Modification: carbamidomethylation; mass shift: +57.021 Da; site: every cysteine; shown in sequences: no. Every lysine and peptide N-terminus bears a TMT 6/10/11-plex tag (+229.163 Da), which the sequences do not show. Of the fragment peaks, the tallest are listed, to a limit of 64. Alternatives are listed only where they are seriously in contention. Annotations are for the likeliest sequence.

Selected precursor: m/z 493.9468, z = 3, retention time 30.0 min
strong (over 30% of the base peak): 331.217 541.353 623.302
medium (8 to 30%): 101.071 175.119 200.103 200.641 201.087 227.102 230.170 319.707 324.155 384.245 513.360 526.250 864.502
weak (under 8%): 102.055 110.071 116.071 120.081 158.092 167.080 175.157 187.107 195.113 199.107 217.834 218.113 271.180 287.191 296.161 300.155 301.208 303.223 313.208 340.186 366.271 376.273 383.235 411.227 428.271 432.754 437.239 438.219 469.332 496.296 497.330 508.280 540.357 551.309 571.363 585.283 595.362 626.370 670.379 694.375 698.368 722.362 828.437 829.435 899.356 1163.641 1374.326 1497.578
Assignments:
y2: 218.11
b1: 331.22
b2: 428.27
b3: 541.35
b6: 864.50
b9: 1163.64
y2-H2O: 200.10
y2-NH3: 201.09
y3-NH3: 300.16
a1: 303.22
a3: 513.36
internal PP: 195.11
internal PE-CO: 199.11
internal PE: 227.10
internal PPE: 324.16
internal PEL: 340.19
internal PELA: 411.23
internal LPPE: 437.24
internal PPELA: 508.28
internal PELAD: 526.25
internal PPELAD: 623.30
immonium Q: 101.07
immonium E: 102.06
cleaved tag: 230.17
Matches:
#1 TPLPPELADVQA (confident)
Formula: C64[13C]4H111N14[15N]O21 | Explained intensity: 68% | Backbone bonds with an ion: 6 of 11 | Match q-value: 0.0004 | Source protein: Zinc finger protein 706 (ZNF706, Q5ZMM5) | Position in protein: 65-76 | Taxon: Gallus gallus | Residues the ladder does not order: P4-E6, L7-D9, Q11-A12

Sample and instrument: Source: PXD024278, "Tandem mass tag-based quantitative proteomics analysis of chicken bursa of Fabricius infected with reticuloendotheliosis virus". Organism(s): Gallus gallus. Conditions of this sample: strain: specific-pathogen-free chicken; material: bursa of Fabricius; fraction: 5. Cleavage enzyme: trypsin. Acquisition: HCD on Q Exactive Plus.